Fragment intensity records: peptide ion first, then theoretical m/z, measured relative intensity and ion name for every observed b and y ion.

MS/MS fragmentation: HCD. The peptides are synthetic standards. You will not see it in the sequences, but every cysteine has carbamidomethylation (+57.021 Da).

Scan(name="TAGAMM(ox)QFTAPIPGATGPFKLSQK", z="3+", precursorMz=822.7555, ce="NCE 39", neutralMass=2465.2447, mzs=np.array([147.11, 173.09, 230.11, 301.15, 362.20, 424.26, 452.77, 475.29, 503.29, 567.32, 579.23, 603.38, 615.85, 707.29, 750.45, 847.50, 854.35, 904.53, 1005.57, 1076.61, 1133.63, 1230.68, 1440.82]), intensities=np.array([451, 417, 588, 260, 267, 100, 85, 300, 91, 79, 125, 250, 435, 282, 72, 296, 70, 442, 328, 91, 244, 1000, 74]), ion=["y1+", "b2+", "b3+", "b4+", "y3+", "y7++", "y8++", "y4+", "y9++", "y11++", "b6+", "y5+", "y12++", "b7+", "y6+", "y7+", "b8+", "y8+", "y9+", "y10+", "y11+", "y12+", "y14+"])

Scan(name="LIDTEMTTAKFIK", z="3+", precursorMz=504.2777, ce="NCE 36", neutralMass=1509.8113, mzs=np.array([147.11, 227.18, 260.20, 342.20, 404.75, 407.27, 443.25, 470.27, 534.79, 535.36, 585.32, 606.40, 642.83, 699.37, 707.45, 808.49, 939.53, 1068.58, 1169.62, 1284.65]), intensities=np.array([564, 245, 223, 75, 73, 409, 20, 89, 69, 262, 97, 312, 101, 20, 554, 1000, 626, 222, 56, 25]), ion=["y1+", "b2+", "y2+", "b3+", "y7++", "y3+", "b4+", "y8++", "y9++", "y4+", "y10++", "y5+", "y11++", "y12++", "y6+", "y7+", "y8+", "y9+", "y10+", "y11+"])

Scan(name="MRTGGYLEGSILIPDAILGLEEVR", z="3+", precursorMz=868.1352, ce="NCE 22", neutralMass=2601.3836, mzs=np.array([175.12, 274.19, 288.15, 403.23, 408.23, 454.72, 464.78, 483.23, 526.75, 532.27, 583.29, 606.34, 639.83, 645.36, 662.88, 666.30, 696.37, 702.38, 719.42, 744.90, 775.96, 779.39, 802.41, 815.46, 837.93, 894.47, 908.43, 928.55, 951.01, 965.45, 979.52, 999.58, 1036.07, 1052.48, 1100.59, 1114.61, 1165.11, 1165.57, 1211.66, 1214.64, 1278.65, 1324.75, 1391.74, 1437.83]), intensities=np.array([30, 27, 9, 39, 6, 7, 6, 5, 53, 65, 225, 858, 771, 56, 124, 9, 569, 350, 14, 14, 5, 20, 13, 138, 81, 94, 25, 49, 62, 5, 21, 27, 8, 40, 6, 20, 6, 91, 1000, 18, 157, 79, 252, 41]), ion=["y1+", "y2+", "b2+", "y3+", "y7++", "b8++", "y8++", "b9++", "b10++", "y4+", "b11++", "y11++", "b12++", "y5+", "y12++", "b6+", "b13++", "y6+", "y13++", "b14++", "y14++", "b7+", "b15++", "y7+", "b16++", "b17++", "b8+", "y8+", "b18++", "b9+", "b19++", "y9+", "b20++", "b10+", "b21++", "y10+", "b22++", "b11+", "y11+", "b23++", "b12+", "y12+", "b13+", "y13+"])

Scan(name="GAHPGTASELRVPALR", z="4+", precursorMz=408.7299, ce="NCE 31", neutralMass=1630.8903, mzs=np.array([129.07, 175.12, 228.65, 261.13, 266.12, 288.20, 356.23, 359.24, 363.18, 412.78, 420.20, 456.29, 477.30, 520.81, 521.25, 539.28, 555.36, 556.33, 592.28, 635.37, 683.89]), intensities=np.array([22, 245, 48, 14, 293, 58, 56, 59, 20, 698, 91, 270, 369, 1000, 90, 44, 80, 261, 86, 14, 47]), ion=["b2+", "y1+", "y4++", "b6++", "b3+", "y2+", "y6++", "y3+", "b4+", "y7++", "b5+", "y4+", "y8++", "y9++", "b6+", "b11++", "y5+", "y10++", "b7+", "y12++", "y13++"])

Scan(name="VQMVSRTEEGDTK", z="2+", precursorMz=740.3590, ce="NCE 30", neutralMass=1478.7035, mzs=np.array([147.11, 228.13, 248.16, 359.17, 420.21, 458.24, 549.25, 561.28, 626.80, 690.82, 931.47, 935.44, 1022.47, 1060.51, 1117.53, 1121.54, 1232.56, 1252.58, 1333.61]), intensities=np.array([212, 403, 862, 115, 125, 26, 82, 33, 120, 159, 114, 28, 108, 150, 29, 118, 1000, 284, 120]), ion=["y1+", "b2+", "y2+", "b3+", "y4+", "b4+", "y5+", "y10++", "y11++", "y12++", "b8+", "y8+", "y9+", "b9+", "b10+", "y10+", "b11+", "y11+", "b12+"])

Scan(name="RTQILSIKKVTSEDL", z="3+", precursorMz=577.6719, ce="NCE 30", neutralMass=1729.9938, mzs=np.array([132.10, 193.61, 247.13, 250.15, 258.16, 306.70, 350.21, 376.17, 386.21, 460.26, 463.20, 499.30, 516.80, 534.85, 560.32, 564.25, 584.38, 612.38, 634.91, 673.40, 678.42, 699.41, 742.94, 791.41, 800.46, 812.50, 919.51, 940.59, 1032.59, 1119.63]), intensities=np.array([506, 17, 654, 26, 35, 82, 127, 28, 382, 63, 27, 749, 36, 152, 70, 31, 329, 287, 249, 72, 185, 313, 705, 203, 1000, 269, 113, 115, 37, 113]), ion=["y1+", "b3++", "y2+", "b4++", "b2+", "b5++", "b6++", "y3+", "b3+", "y8++", "y4+", "b4+", "y9++", "b9++", "y10++", "y5+", "b10++", "b5+", "b11++", "y12++", "b12++", "b6+", "b13++", "y7+", "b14++", "b7+", "y8+", "b8+", "y9+", "y10+"])